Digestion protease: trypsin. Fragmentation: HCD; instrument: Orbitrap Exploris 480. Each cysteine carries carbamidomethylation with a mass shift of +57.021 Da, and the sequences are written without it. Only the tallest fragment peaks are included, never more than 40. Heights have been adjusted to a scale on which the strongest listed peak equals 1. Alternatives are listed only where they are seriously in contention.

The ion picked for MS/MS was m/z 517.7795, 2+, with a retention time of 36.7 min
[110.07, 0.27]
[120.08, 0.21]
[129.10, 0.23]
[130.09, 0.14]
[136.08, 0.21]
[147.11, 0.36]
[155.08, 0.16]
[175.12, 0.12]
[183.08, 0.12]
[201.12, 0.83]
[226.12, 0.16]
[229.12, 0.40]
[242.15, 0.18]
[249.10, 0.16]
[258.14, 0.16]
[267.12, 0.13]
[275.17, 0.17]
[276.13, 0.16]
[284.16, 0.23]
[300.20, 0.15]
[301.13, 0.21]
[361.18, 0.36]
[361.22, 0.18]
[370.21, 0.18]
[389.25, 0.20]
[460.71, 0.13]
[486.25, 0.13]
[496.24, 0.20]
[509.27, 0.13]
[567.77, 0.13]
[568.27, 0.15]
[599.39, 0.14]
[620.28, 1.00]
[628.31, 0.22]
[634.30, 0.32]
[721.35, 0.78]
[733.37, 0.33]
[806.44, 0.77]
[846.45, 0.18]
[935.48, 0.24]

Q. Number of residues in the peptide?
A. 9 amino acid residues.

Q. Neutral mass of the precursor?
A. First m/z − 1.00728, then × 2: 1033.544 Da.

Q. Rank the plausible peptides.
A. VEGFDLVQK
Assignment confidence: 98%

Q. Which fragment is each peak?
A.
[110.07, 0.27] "?"
[120.08, 0.21] "Imm-F"
[129.10, 0.23] "y1-H2O"
[130.09, 0.14] "y1-NH3"
[136.08, 0.21] "?"
[147.11, 0.36] "y1"
[155.08, 0.16] "?"
[175.12, 0.12] "?"
[183.08, 0.12] "?"
[201.12, 0.83] "a2"
[226.12, 0.16] "?"
[229.12, 0.40] "b2"
[242.15, 0.18] "?"
[249.10, 0.16] "?"
[258.14, 0.16] "a3"
[267.12, 0.13] "?"
[275.17, 0.17] "y2"
[276.13, 0.16] "?"
[284.16, 0.23] "?"
[300.20, 0.15] "?"
[301.13, 0.21] "?"
[361.18, 0.36] "?"
[361.22, 0.18] "?"
[370.21, 0.18] "?"
[389.25, 0.20] "?"
[460.71, 0.13] "?"
[486.25, 0.13] "?"
[496.24, 0.20] "?"
[509.27, 0.13] "?"
[567.77, 0.13] "?"
[568.27, 0.15] "?"
[599.39, 0.14] "?"
[620.28, 1.00] "?"
[628.31, 0.22] "?"
[634.30, 0.32] "?"
[721.35, 0.78] "?"
[733.37, 0.33] "?"
[806.44, 0.77] "y7"
[846.45, 0.18] "?"
[935.48, 0.24] "y8"